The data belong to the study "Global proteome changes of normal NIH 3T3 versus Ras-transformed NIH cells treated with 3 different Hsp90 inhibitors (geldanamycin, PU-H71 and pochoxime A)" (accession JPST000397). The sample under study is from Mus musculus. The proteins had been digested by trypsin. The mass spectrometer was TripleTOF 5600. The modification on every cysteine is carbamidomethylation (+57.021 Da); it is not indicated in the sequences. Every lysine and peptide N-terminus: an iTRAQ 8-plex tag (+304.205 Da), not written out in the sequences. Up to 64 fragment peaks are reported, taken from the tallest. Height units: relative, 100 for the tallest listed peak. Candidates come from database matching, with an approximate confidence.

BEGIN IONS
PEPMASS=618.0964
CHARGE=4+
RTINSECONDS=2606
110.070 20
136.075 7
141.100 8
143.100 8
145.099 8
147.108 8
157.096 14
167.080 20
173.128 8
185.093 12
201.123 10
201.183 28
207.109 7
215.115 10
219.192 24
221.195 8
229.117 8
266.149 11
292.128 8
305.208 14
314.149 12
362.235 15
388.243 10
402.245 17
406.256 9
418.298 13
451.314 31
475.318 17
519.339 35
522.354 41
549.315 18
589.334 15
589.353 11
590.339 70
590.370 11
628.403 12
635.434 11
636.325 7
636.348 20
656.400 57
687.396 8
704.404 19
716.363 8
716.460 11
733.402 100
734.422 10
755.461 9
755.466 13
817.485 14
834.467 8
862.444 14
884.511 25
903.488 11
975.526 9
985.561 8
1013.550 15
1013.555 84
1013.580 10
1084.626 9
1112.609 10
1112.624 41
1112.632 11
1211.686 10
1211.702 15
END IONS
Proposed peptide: TLHVEEVVPSVIEPSFGLGR
Conf.: confident, 99%
PTMs: only the fixed ones | Monoisotopic mass: 2468.3582 Da | Intensity explained: 52% | Protein: Glycine--tRNA ligase (Gars1, Q9CZD3) | Order taken from the database: P9-V11, G17-R20
Ion assignments:
* 402.245 = y4
* 549.315 = y5 +F
* 636.348 = y6 +S
* 733.402 = y7 +P
* 862.444 = y8 +E
* 975.526 = y9 +I
* 406.256 = b1 +T
* 519.339 = b2 +L
* 656.400 = b3 +H
* 755.466 = b4 +V
* 884.511 = b5 +E
* 1013.555 = b6 +E
* 1112.624 = b7 +V
* 1211.686 = b8 +V
* 215.115 = y2-NH3
* 716.363 = y7-NH3
* 628.403 = a3
* 985.561 = a6
* 1084.626 = a7
* 157.096 = int(PS-CO)
* 167.080 = int(PS-H2O)
* 185.093 = int(PS)
* 201.123 = int(VE-CO)
* 229.117 = int(VE)
* 292.128 = int(SFG)
* 110.070 = imm. H
Likely co-fragmented peptide: GIDPFSLDALAK (3+), giving y1 451.314, b2 475.318, y2 522.354, b3 590.339, y3 635.434, b4 687.396, b5 834.467